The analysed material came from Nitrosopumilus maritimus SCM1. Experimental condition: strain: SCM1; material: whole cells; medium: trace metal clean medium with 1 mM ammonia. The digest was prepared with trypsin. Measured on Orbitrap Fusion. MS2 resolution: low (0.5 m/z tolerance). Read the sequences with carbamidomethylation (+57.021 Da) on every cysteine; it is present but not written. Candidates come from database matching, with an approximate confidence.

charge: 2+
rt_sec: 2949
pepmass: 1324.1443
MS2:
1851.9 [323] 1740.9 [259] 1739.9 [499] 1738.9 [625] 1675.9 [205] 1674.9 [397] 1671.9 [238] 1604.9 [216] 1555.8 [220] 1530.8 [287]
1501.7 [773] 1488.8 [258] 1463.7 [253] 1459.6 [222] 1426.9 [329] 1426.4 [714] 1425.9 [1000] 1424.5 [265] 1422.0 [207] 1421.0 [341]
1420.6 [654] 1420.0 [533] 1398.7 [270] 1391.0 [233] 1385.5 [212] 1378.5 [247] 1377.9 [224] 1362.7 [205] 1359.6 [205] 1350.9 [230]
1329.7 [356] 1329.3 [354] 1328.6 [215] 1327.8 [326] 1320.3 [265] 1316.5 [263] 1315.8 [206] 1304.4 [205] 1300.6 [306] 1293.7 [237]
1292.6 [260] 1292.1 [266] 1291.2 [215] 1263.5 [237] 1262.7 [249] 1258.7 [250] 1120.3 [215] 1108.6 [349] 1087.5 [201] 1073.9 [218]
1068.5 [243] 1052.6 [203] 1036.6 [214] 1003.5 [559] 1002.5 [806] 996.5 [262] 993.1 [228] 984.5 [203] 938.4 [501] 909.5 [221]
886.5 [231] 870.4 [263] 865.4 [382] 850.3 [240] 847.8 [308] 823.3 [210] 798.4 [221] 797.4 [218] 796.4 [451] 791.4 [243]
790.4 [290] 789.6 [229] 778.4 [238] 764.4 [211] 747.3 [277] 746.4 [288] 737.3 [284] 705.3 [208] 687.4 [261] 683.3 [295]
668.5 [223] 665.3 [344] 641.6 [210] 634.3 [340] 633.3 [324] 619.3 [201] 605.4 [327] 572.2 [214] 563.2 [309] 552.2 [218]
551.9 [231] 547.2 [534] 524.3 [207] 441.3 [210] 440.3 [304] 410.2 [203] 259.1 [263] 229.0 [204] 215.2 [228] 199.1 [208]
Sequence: YADDSMIIPVTNPLDPM[Oxidation]AYITYK 0.90
Modifications: oxidation on M17
Precursor mass error: +5.4 ppm
Share of listed intensity explained: 23%
Cleavages seen: 9 of 22
Species: Nitrosopumilus maritimus
Ion assignments:
mz,ion
1002.5,y(8)
1738.9,y(15)
1003.5,y(8) 13C
1739.9,y(15) 13C
796.4,b(7)
665.3,b(6)-H2O
1327.8,y(11)
1851.9,y(16)
683.3,b(6)
1530.8,b(14)
687.4,y(5)
1292.6,a(12)
778.4,b(7)-H2O
909.5,b(8)
552.2,b(5)
797.4,b(7) 13C
1328.6,y(11) 13C
524.3,y(4)
984.5,y(8)-H2O
1087.5,b(10)-H2O